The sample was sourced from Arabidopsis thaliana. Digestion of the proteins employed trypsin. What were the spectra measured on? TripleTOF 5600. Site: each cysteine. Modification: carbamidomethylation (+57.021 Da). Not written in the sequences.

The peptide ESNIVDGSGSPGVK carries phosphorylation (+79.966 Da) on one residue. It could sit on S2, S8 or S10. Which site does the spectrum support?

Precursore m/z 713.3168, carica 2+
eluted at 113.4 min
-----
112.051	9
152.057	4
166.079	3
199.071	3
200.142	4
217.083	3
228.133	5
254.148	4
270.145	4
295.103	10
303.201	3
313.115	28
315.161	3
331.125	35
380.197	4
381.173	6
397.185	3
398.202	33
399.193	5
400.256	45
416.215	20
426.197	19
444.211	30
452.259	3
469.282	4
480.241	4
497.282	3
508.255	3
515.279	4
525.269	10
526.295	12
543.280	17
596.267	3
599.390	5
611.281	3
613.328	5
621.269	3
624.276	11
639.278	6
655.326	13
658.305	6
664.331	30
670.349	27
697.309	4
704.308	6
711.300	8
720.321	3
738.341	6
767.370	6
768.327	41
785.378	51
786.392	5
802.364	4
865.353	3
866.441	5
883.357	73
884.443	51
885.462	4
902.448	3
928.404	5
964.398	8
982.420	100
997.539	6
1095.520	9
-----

y6 at 624.276 and b8 at 802.364: consistent with S10, not with S8. Take y8 at 768.327, y9 at 883.357 and y10 at 982.420: this evidence fits S10 and not S2. The site is S10, and the peptide is written ESNIVDGSGS[+79.9663]PGVK.

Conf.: 0.99
Interpreted peaks:
* 303.201 = y3
* 400.256 = y4
* 624.276 = y6
* 711.300 = y7
* 768.327 = y8
* 883.357 = y9
* 982.420 = y10
* 1095.520 = y11
* 217.083 = b2
* 331.125 = b3
* 444.211 = b4
* 543.280 = b5
* 658.305 = b6
* 802.364 = b8
* 469.282 = y5-H3PO4
* 526.295 = y6-H3PO4
* 613.328 = y7-H3PO4
* 670.349 = y8-H3PO4
* 785.378 = y9-H3PO4
* 865.353 = y9-H2O
* 884.443 = y10-H3PO4
* 997.539 = y11-H3PO4
* 596.267 = y12-H2O++
* 199.071 = b2-H2O
* 313.115 = b3-H2O
* 426.197 = b4-H2O
* 525.269 = b5-H2O
* 697.309 = b7-H2O
* 928.404 = b10-H3PO4
* 416.215 = a4
* 664.331 = parent-H3PO4++
* 704.308 = parent-H2O++
* 200.142 = int NI-CO
* 228.133 = int NI